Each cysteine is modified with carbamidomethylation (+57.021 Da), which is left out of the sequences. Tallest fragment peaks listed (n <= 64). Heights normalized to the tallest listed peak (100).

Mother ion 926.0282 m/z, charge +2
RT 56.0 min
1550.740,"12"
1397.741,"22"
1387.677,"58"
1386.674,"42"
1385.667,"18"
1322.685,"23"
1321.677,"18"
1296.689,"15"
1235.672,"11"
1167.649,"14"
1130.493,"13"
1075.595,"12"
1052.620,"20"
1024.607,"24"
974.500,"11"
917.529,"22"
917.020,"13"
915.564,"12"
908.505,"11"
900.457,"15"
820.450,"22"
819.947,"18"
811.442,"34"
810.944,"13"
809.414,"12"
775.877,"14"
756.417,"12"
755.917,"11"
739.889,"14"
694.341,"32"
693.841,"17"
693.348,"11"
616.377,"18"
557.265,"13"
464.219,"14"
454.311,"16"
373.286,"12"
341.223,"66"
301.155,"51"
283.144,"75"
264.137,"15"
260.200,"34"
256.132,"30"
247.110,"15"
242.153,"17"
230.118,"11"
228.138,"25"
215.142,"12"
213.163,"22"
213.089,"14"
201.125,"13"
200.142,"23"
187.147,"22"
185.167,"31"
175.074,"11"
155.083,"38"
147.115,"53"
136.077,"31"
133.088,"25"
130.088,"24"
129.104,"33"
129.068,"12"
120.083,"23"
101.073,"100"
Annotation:
101.07,imm. Q
129.10,y1-18
130.09,y1-17
147.12,y1
185.17,a2
213.16,b2
260.20,y2
341.22,b3
373.29,y3
454.31,b4
616.38,y5
739.89,b13^2
755.92,y13^2
756.42,y13^2 M+1
810.94,y14-18^2
811.44,y14-17^2
819.95,y14^2
820.45,y14^2 M+1
915.56,y8
917.02,parent-18^2
917.53,parent-18^2 M+1
1052.62,y9
1167.65,y10
1235.67,b11
1296.69,y11
1397.74,y12
Sequence: LVQLTEDHSLVNELLK
Confidence: almost certain, 99%
Bond coverage: 11 of 15
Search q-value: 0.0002
Protein match: protein-serine/threonine phosphatase (RAK27_17170, A0AAW9JXT2)
Position in protein: 130-145
Organism: Carnobacterium maltaromaticum
Measured neutral mass: 1850.042 Da

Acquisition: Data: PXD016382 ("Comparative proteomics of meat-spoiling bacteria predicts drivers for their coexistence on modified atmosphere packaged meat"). Sample details: material: bacterial cells; medium: meat simulation medium; time: exponential growth phase. Digestion enzyme: trypsin. MS2 spectra: HCD, acquired on Q Exactive HF-X.